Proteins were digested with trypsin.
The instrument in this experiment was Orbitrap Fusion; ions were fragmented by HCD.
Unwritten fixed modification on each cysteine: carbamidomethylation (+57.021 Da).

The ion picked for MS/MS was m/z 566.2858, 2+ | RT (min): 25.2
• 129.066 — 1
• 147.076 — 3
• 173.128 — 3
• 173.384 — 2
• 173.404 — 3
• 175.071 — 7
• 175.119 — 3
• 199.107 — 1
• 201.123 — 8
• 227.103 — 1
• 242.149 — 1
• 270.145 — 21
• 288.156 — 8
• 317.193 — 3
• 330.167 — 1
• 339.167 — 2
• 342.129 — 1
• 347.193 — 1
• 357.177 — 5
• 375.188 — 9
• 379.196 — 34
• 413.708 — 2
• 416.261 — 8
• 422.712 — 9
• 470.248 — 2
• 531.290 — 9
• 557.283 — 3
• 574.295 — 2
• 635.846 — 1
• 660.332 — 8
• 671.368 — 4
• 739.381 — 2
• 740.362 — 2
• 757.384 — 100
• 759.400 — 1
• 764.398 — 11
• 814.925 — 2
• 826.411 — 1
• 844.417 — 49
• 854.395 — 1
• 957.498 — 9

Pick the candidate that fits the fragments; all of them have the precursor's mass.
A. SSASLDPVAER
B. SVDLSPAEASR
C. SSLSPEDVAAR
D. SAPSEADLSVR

(C)

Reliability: firm, 99%
Ion assignments:
175.119 y1
317.193 y3
416.261 y4
531.290 y5
660.332 y6
757.384 y7
379.196 y7^2
844.417 y8
422.712 y8^2
957.498 y9
175.071 b2
288.156 b3
375.188 b4
740.362 y7-17
826.411 y8-18
413.708 y8-18^2
470.248 y9-18^2
270.145 b3-18
357.177 b4-18
147.076 a2
347.193 a4
557.283 precursor-18^2
173.128 int. SL-28
199.107 int. PE-28
201.123 int. SL
227.103 int. PE
242.149 int. VAA
342.129 int. PED